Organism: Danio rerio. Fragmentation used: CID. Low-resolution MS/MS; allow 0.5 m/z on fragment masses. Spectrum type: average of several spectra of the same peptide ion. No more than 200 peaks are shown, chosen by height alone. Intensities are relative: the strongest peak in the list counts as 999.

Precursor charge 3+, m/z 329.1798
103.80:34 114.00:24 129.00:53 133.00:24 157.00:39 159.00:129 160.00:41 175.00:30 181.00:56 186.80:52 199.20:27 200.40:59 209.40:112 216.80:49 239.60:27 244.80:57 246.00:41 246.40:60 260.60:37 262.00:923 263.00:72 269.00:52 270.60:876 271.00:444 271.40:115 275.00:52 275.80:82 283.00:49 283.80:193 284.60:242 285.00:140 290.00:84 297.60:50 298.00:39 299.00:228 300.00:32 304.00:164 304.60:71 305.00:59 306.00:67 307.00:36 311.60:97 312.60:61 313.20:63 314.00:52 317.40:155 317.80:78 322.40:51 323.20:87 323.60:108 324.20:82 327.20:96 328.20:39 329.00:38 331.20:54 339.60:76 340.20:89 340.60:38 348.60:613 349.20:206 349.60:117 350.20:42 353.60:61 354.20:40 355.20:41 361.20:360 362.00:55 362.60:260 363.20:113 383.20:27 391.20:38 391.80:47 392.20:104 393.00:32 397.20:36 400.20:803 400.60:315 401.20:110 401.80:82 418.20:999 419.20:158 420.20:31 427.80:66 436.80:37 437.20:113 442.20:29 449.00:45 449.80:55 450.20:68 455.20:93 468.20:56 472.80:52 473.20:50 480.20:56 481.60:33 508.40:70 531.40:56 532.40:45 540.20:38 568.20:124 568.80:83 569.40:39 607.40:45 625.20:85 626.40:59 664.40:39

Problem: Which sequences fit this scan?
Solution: SVHMLGVSR
Confidence in the match: 0.99
Not ruled out: -

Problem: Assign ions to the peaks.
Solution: 159.00 a2, 175.00 y1, 262.00 y2, 275.80 b5-H2O(2+), 284.60 b5(2+), 361.20 y3, 362.60 b7(2+), 400.20 y7(2+), 418.20 y4, 419.20 y4 isotope, 455.20 b4, 568.20 b5, 625.20 b6

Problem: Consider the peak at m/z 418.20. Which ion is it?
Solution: The m/z 418.20 peak is y4, meaning the last 4 residues (GVSR), charge 1+.